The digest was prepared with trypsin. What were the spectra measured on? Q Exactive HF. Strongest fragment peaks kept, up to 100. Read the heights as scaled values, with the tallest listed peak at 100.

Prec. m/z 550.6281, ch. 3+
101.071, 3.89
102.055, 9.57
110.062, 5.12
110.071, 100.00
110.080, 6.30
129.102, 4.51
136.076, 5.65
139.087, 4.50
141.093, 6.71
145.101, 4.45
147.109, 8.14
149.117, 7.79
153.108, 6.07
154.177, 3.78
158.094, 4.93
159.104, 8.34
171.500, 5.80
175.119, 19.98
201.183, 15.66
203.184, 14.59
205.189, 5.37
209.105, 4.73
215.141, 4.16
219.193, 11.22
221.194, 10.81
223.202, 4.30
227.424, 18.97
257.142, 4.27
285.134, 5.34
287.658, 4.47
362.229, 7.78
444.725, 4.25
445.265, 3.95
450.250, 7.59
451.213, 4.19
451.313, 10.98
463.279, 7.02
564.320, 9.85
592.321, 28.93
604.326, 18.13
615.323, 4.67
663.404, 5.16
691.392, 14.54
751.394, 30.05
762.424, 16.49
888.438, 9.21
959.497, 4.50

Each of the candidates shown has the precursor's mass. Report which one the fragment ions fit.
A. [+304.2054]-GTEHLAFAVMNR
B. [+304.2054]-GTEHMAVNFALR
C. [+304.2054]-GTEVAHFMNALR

Choice C, [+304.2054]-GTEVAHFMNALR.

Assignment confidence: 99%
Fragment annotation: 110.071 H immonium | 751.394 y6 | 592.321 b3 | 175.119 y1 | 604.326 y5 | 762.424 b5 | 691.392 b4 | 564.320 a3 | 102.055 E immonium | 888.438 y7 | 362.229 b1 | 450.250 b6^2 | 463.279 b2 | 285.134 int. HF | 158.094 y1-NH3 | 209.105 int. AH | 959.497 y8 | 444.725 y7^2 | 445.265 b2-H2O